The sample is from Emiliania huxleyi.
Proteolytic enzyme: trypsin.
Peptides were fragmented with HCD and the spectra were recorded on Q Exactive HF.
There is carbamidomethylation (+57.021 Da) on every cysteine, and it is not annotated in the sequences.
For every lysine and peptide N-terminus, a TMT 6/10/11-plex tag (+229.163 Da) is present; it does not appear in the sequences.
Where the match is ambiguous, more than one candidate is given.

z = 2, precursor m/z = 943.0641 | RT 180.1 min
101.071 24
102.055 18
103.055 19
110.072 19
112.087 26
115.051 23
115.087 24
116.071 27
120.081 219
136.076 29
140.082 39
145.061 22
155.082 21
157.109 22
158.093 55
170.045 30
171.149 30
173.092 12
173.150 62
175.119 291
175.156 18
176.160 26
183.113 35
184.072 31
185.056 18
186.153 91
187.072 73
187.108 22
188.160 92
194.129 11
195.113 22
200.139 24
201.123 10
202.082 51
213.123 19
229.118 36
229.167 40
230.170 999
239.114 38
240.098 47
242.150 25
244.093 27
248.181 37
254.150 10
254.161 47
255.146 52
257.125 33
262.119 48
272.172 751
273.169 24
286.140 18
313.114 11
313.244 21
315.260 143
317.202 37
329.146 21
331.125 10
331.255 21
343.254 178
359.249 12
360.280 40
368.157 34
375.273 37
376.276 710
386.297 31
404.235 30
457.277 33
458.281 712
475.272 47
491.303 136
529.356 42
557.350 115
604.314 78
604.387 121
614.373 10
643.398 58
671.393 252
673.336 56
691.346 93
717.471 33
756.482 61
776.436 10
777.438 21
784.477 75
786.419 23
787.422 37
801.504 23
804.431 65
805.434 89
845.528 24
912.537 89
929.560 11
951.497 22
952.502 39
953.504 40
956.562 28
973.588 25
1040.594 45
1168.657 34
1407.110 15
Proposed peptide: LDVNLQQQIIDK
Est. probability: 0.99
PTMs: only the fixed ones | Molecular formula: C78[13C]8H147N19[15N]2O25 | Calculated monoisotopic mass: 1884.1086 Da | Precursor mass error: +2.7 ppm | Explained intensity: 51% | Cleavages seen: 11 of 11 | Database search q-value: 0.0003 | Taxon: Emiliania huxleyi | Neutral mass: 1884.114 Da
Annotated peaks: 101.071 immonium Q; 230.170 tag ion; 315.260 a(1); 329.146 internal DVN; 343.254 b(1); 359.249 y(1)-NH3; 376.276 y(1); 458.281 b(2); 491.303 y(2); 529.356 a(3); 557.350 b(3); 604.387 y(3); 643.398 a(4); 671.393 b(4); 717.471 y(4); 756.482 a(5); 784.477 b(5); 845.528 y(5); 912.537 b(6); 956.562 y(6)-NH3; 973.588 y(6); 1040.594 b(7); 1168.657 b(8)